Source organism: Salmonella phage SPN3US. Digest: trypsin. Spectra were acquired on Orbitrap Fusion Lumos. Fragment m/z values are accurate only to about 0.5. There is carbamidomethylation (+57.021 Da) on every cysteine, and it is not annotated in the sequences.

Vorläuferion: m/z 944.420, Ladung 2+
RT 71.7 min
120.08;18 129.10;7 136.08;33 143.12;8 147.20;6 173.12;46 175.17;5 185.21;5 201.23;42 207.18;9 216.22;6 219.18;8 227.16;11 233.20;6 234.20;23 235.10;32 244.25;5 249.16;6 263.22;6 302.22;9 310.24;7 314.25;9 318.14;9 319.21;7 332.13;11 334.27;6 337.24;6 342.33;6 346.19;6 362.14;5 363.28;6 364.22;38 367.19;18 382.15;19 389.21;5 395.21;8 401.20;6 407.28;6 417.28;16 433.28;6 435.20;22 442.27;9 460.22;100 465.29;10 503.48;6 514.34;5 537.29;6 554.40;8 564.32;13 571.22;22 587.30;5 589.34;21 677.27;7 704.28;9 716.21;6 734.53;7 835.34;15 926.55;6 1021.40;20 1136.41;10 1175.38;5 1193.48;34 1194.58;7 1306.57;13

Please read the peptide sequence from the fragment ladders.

Precursor record: m/z 944.420 | charge 2+ | neutral mass 1886.825 Da.

y series, C-terminal end first, starting from the mass of water plus a proton (19.018):
y1 147.20: +128.18 = K/Q
y2 234.20: +87.00 = S
y3 363.28: +129.08 = E
y4 460.22: +96.94 = P
y5 589.34: +129.12 = E
y6 704.28: +114.94 = D
y7 835.34: +131.06 = M
y(n) 1021.40: +186.06 = a gap that may be W, or A + D, or E + G, or S + V (this step gives no order)
y(n) 1136.41: +115.01 = D
y(n) 1193.48: +57.07 = G
y(n) 1306.57: +113.09 = L/I
Difference between MH+ and the last y ion: 581.26 = a gap that this step does not resolve

The b-ion series, read from the N-terminus, with a start of 1.007 (one proton):
b2 201.23: +200.22 = a gap that may be A + E, or L/I + S, or T + V (this step gives no order)
b3 364.22: +162.99 = Y
b4 435.20: +70.98 = A

Given the precursor mass, the b ion at 435.20 and the y ion at 1306.57 break bonds that are 147.07 apart: F

Result: {200.22}YAFLGD{186.06}MDEPES(K/Q), incomplete where a mass is shown. L is written for L/I.

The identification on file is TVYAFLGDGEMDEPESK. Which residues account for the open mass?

- TV: calculated 200.116, observed 200.22
- GE: calculated 186.064, observed 186.06
Calculated mass 1886.824 Da; observed 1886.825 Da.

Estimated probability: 99%
Peak assignments:
* 120.08 = immonium F
* 129.10 = y(1)-H2O
* 136.08 = immonium Y
* 147.20 = y(1)
* 173.12 = a(2)
* 201.23 = b(2)
* 216.22 = y(2)-H2O
* 234.20 = y(2)
* 363.28 = y(3)
* 364.22 = b(3)
* 407.28 = a(4)
* 417.28 = b(4)-H2O
* 435.20 = b(4)
* 442.27 = y(4)-H2O
* 460.22 = y(4)
* 554.40 = a(5)
* 564.32 = b(5)-H2O
* 571.22 = y(5)-H2O
* 589.34 = y(5)
* 677.27 = b(6)-H2O
* 704.28 = y(6)
* 734.53 = b(7)-H2O
* 835.34 = y(7)
* 1021.40 = y(9)
* 1136.41 = y(10)
* 1175.38 = y(11)-H2O
* 1193.48 = y(11)
* 1194.58 = y(11) isotope
* 1306.57 = y(12)